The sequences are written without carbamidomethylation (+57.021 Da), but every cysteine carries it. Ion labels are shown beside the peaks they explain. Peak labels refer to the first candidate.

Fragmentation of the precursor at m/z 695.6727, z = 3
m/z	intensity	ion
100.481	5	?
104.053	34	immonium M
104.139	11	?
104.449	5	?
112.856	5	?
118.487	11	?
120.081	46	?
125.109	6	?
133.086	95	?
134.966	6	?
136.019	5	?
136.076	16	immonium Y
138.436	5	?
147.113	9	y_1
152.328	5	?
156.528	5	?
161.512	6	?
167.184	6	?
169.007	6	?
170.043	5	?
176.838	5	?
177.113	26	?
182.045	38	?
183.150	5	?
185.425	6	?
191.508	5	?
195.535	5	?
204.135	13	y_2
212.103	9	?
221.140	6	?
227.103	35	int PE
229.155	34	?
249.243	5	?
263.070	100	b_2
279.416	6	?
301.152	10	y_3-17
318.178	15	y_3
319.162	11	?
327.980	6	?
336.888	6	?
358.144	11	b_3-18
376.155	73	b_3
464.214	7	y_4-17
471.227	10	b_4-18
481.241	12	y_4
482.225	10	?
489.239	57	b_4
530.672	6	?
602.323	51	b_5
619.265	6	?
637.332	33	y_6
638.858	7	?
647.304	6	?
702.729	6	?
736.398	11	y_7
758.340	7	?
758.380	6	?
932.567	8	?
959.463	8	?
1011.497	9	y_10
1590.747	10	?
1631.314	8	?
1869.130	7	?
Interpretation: DM(+15.99)IILPEM(+15.99)VGSMVGVYNGK
Assignment confidence: 65%
Lower-ranked matches: DM(+15.99)IILPEMVGSM(+15.99)VGVYNGK, probability 35%
The peaks do not settle the modification site.
Protein match: Small ribosomal subunit protein uS19 (Rps15, P62843); Organism: Mus musculus

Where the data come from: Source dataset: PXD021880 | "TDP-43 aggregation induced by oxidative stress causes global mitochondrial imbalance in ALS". The specimen is from Mus musculus. The digesting enzyme was trypsin. MS used: Q Exactive HF. Note that fragments of known charge are reported as if singly charged.